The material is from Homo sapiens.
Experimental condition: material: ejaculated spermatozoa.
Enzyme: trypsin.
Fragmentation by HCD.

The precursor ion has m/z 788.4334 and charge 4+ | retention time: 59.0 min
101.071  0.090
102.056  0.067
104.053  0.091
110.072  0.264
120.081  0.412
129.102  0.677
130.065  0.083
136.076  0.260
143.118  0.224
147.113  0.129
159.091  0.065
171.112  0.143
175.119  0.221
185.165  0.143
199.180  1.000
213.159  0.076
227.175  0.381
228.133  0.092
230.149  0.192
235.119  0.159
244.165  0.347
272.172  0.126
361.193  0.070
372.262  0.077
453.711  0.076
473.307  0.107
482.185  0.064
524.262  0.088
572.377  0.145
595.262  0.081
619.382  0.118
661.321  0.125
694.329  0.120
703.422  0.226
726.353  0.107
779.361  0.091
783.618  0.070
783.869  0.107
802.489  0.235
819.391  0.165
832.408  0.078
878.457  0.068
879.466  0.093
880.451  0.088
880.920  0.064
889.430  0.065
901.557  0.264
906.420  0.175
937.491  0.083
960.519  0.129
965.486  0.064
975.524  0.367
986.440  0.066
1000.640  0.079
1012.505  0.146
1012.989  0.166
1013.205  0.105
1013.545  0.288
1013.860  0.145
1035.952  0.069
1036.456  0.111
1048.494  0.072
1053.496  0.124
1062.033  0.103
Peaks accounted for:
- y1 +K, 147.113
- y2 +P, 244.165
- y3 +K, 372.262
- y4 +T, 473.307
- y5 +V, 572.377
- y6 +M, 703.422
- y7 +V, 802.489
- y8 +V, 901.557
- y9 +V, 1000.640
- y24³⁺, 937.491
- y25³⁺ +N, 975.524
- y26³⁺ +L, 1013.205
- b2 +IL, 227.175
- y1-H2O, 129.102
- a2, 199.180
- LN internal, 228.133
- TK internal, 230.149
- E immonium, 102.056
- M immonium, 104.053
- F immonium, 120.081
- Y immonium, 136.076
- y26³⁺+i, 1013.545
First choice: ILNDDTALKEYKIDEKNFVVVMVTKPK [good]
Calculated mass: 3149.7046 Da | Bond coverage: 12 of 26 | Protein: UV excision repair protein RAD23 homolog B (RAD23B, P54727) | Position in protein: 52-78
Further peaks fit a co-eluting peptide: C[Carbamidomethyl]SPHLVLSALTSDNHGATYAFSGTHYWR (4+), giving y1 175.119, b4 482.185, y3 524.262, b5 595.262, y4 661.321, y6 819.391, y7 906.420, b9 965.486, y8 1053.496